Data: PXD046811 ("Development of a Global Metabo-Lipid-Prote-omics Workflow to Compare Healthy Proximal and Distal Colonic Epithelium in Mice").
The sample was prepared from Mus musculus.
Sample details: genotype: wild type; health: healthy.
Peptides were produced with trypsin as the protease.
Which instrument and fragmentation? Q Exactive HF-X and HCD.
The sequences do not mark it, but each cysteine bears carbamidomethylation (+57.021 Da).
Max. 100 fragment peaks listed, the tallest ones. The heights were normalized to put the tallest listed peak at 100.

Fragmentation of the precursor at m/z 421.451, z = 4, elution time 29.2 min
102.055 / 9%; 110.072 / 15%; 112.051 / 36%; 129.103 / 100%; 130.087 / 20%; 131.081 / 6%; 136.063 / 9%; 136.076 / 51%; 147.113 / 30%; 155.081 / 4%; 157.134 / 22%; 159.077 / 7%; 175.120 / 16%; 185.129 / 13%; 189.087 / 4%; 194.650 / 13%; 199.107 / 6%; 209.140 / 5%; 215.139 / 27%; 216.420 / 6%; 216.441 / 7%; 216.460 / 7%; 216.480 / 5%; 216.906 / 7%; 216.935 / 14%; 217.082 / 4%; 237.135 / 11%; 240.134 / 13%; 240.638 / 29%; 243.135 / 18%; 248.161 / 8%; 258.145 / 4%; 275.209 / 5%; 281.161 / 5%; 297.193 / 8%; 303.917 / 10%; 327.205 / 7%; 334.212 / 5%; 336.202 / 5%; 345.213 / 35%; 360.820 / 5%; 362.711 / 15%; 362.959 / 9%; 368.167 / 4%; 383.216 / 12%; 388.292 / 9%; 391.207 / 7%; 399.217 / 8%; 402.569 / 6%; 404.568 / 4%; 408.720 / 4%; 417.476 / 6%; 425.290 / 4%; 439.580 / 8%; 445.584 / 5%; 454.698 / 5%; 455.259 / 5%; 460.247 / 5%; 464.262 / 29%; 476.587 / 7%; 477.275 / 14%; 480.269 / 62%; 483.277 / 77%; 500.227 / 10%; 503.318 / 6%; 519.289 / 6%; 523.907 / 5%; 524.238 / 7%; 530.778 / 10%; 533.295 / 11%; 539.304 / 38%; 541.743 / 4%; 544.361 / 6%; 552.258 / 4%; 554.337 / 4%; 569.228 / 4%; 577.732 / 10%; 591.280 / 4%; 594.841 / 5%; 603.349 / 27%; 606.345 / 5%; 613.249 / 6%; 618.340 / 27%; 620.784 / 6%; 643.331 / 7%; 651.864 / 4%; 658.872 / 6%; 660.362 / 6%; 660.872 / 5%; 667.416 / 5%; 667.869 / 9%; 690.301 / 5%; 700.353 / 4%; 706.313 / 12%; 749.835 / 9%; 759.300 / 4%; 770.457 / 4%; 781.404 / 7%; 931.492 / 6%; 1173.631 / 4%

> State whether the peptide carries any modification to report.
No, none to report.

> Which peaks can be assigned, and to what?
y1+ +K: 147.113
y2+ +T: 248.161
y3+ +P: 345.213
y4+ +D: 460.247
y5+ +M: 591.280
y6+ +D: 706.313
y10++: 552.258
y11++ +H: 620.784
y14++ +SGN: 749.835
y14+++: 500.227
y15+++ +A: 523.907
b2+ +LA: 185.129
y1-H2O+: 129.103
y1-NH3+: 130.087
y3-H2O+: 327.205
a2+: 157.134
H immonium: 110.072
y15+++ 13C: 524.238

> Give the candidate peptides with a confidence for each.
LASGNHGPDKDMDPTK (prob. 0.99)

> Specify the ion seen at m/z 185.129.
m/z 185.129 is labelled b2+, which refers to the first 2 residues (LA), charge 1+.